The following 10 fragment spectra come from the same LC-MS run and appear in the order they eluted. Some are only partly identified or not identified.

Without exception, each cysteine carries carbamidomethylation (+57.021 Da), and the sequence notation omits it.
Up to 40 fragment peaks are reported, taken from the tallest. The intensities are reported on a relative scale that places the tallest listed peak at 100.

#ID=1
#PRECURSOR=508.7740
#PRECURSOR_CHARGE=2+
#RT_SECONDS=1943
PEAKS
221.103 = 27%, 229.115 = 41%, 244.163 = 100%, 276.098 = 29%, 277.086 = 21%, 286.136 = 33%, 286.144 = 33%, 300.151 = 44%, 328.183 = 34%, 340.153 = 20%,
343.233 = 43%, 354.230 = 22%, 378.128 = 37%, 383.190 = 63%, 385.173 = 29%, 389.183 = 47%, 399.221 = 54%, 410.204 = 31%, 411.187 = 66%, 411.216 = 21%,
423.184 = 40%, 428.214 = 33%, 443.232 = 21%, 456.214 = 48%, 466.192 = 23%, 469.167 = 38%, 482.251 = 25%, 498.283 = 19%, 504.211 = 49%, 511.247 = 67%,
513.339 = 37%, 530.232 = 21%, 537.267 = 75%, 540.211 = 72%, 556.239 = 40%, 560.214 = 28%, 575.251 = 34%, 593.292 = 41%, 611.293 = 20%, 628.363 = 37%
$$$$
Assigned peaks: y2 244.163, y3 343.233, y5 513.339, y6 628.363, b2 276.098, b3 389.183, b4 504.211, b5 575.251, b5-CH4SO 511.247, internal DAV 286.136, internal LDAV 399.221, internal QLDA 428.214
Match: M[Oxidation]QLDAVVPK
Confidence in the match: 0.99
Mods: oxidation on M1; Theoretical neutral mass: 1015.5372 Da

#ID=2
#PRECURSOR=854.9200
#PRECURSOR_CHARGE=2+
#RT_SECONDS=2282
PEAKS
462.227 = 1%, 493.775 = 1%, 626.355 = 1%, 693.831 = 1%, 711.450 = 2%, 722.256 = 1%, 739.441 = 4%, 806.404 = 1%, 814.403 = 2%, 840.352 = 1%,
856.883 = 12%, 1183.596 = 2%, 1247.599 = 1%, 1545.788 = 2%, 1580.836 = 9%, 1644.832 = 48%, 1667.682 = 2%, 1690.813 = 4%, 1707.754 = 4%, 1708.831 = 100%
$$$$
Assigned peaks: y4 462.227, b5 626.355, b6 739.441, b10 1247.599, a6 711.450, parent 1708.831
Match: RIDQLIM[Oxidation]VM[Oxidation]DSNNK
Confidence in the match: 0.60

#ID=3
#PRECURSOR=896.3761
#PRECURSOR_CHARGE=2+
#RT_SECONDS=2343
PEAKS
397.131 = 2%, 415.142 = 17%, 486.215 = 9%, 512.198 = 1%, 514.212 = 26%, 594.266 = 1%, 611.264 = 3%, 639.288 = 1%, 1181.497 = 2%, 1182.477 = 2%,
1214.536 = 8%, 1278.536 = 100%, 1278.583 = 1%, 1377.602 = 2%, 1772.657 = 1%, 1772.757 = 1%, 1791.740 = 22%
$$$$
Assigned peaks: y10 1278.536, y11 1377.602, b4 415.142, b5 514.212, b6 611.264, y10-CH4SO 1214.536, b4-H2O 397.131, a5 486.215, parent 1791.740
Match: DPSDVPPENEDFM[Oxidation]QR
Confidence in the match: 0.60

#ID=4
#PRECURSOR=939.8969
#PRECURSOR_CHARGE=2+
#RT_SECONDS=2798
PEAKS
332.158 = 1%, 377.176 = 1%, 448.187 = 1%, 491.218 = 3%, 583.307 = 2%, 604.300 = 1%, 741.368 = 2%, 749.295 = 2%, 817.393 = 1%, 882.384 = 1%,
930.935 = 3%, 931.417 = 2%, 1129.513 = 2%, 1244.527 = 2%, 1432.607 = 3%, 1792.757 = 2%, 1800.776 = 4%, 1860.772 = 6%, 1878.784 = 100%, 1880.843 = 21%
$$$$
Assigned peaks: y3 377.176, y4 491.218, y5 604.300, y6 741.368, y9 1129.513, y10 1244.527, y12 1432.607, b3 332.158, parent 1878.784
Match: SPFDSTDDICHLNSDR
Confidence in the match: 0.90
Mods: only the fixed ones; Theoretical neutral mass: 1877.7850 Da

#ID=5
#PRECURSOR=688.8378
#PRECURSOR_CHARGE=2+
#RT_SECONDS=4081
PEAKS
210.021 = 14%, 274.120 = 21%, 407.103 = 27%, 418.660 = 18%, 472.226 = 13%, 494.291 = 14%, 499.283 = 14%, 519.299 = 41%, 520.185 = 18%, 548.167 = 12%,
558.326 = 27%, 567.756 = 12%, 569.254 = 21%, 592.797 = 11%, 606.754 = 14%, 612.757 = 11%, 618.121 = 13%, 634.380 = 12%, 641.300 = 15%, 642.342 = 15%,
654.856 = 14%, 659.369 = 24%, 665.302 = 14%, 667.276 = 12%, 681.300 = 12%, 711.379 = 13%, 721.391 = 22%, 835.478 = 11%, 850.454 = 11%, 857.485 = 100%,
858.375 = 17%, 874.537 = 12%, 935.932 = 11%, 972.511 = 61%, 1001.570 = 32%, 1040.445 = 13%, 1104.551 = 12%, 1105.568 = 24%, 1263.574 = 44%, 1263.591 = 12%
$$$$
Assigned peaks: y4 519.299, y7 857.485, y8 972.511, y10 1263.591, b2 274.120, b4 520.185, b7 858.375, internal CMD 407.103, internal PQLSWV 711.379
Match: ICMDPQLSWVK
Confidence in the match: 0.99
Mods: only the fixed ones; Theoretical neutral mass: 1375.6628 Da

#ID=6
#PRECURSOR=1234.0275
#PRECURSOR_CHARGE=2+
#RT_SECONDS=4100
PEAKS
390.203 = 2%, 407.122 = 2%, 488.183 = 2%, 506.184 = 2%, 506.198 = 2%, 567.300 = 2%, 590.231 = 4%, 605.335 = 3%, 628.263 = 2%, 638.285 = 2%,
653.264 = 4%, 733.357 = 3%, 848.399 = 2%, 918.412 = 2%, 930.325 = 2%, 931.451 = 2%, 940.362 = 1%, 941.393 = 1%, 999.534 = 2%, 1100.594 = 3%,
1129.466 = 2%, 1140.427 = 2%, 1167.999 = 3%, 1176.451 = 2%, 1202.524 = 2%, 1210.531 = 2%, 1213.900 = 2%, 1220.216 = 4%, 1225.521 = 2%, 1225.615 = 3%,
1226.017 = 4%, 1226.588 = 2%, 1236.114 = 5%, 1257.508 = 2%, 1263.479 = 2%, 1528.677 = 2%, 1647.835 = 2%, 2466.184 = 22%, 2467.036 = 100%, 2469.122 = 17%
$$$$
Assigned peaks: y3 390.203, y8 733.357, y12 1210.531, b4 407.122, b5 506.198, b6 653.264, b9 940.362, b12 1257.508, y23-NH3^2 1167.999, b5-H2O 488.183, parent-NH3^2 1225.521, parent 2467.036, parent-NH3^2 iso1 1226.017
Match: DSM[Oxidation]GVFTDAGLM[Oxidation]FESNGAGGTNTR
Confidence in the match: 0.90
Mods: oxidation on M3 and oxidation on M12; Theoretical neutral mass: 2466.0428 Da

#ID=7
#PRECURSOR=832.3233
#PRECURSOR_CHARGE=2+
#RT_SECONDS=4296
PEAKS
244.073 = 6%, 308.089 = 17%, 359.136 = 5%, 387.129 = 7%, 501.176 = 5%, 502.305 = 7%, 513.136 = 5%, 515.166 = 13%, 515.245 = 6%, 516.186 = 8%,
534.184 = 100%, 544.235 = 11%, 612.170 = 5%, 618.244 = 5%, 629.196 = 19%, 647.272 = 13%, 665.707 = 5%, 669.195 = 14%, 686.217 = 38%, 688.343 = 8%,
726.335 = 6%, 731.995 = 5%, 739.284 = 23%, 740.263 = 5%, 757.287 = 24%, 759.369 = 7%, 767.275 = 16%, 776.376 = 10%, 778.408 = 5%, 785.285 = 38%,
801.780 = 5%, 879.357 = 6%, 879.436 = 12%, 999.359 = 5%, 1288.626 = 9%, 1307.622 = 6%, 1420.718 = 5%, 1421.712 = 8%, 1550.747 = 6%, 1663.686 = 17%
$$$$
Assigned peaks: y2 308.089, y4 534.184, y5 647.272, y7 879.357, b5 629.196, b6 686.217, b7 785.285, b5-NH3 612.170, b6-NH3 669.195, b7-H2O 767.275, b9-H2O 999.359, a7 757.287, internal PEC 387.129
Match: [Gln->pyro-Glu]-QQCNDGVMTLPECE
Confidence in the match: 0.90
Mods: cyclisation to pyroglutamate on the N-terminus; Theoretical neutral mass: 1662.6324 Da

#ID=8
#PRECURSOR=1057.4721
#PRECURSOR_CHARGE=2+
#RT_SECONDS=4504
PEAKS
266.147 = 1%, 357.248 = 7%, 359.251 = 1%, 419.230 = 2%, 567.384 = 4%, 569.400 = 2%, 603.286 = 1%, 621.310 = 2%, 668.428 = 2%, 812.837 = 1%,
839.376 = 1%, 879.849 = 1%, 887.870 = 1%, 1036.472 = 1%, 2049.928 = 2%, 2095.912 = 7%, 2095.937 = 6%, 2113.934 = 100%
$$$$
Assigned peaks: y3 357.248, y5 567.384, y6 668.428, y13^2 812.837, b6 621.310, b6-H2O 603.286, parent 2113.934
Match: AGLTFMCNCDM[Oxidation]ETPIPLK
Confidence in the match: 0.75
Other contenders: AGLTFM[Oxidation]CNCDMETPIPLK (0.15)
Too few site-determining ions to place the modification firmly.

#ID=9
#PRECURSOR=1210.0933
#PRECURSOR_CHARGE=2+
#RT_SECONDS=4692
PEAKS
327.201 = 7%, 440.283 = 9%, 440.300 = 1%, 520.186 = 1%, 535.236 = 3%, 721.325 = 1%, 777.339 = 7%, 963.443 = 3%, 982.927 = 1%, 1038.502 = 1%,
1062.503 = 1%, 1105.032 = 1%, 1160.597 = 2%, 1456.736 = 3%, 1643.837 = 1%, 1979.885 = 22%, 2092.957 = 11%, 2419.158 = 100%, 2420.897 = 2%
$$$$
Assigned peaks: y6 777.339, y8 963.443, y9 1062.503, y17 1979.885, y18 2092.957, b3 327.201, b4 440.283, b9 1038.502, b13 1456.736, parent 2419.158
Match: NVILPQEEDYGVVSVGWEEEK
Confidence in the match: 0.90
Mods: none; Theoretical neutral mass: 2418.1591 Da

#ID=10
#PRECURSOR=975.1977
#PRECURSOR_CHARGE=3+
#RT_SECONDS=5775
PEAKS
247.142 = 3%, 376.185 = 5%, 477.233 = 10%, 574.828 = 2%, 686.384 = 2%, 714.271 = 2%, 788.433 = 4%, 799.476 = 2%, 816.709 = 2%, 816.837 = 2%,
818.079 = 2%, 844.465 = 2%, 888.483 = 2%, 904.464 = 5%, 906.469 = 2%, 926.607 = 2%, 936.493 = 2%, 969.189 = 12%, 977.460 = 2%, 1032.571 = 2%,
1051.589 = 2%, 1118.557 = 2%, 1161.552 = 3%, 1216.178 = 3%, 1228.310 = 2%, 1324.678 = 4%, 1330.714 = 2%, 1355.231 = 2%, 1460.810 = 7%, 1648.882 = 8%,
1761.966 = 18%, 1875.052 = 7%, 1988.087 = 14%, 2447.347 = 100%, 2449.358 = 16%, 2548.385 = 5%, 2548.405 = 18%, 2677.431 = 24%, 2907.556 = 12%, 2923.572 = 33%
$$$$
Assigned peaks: y8 904.464, y9 1032.571, y13 1460.810, y15 1648.882, y16 1761.966, y17 1875.052, y19^2 1051.589, y22 2447.347, y23 2548.405, y24 2677.431, b2 247.142, b3 376.185, b4 477.233, y24-NH3^2 1330.714, parent-H2O^3 969.189, parent 2923.572, internal PFTLNL 686.384
Match: FVETPFTLNLISTPAFIKPGLPYAMR
Confidence in the match: 0.90
Mods: none; Theoretical neutral mass: 2922.5718 Da

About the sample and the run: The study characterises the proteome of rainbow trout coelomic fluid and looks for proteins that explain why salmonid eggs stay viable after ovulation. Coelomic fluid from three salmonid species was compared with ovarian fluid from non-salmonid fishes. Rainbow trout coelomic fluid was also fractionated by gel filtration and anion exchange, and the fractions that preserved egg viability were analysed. The proteins had been digested by trypsin. Source instrument: timsTOF Pro.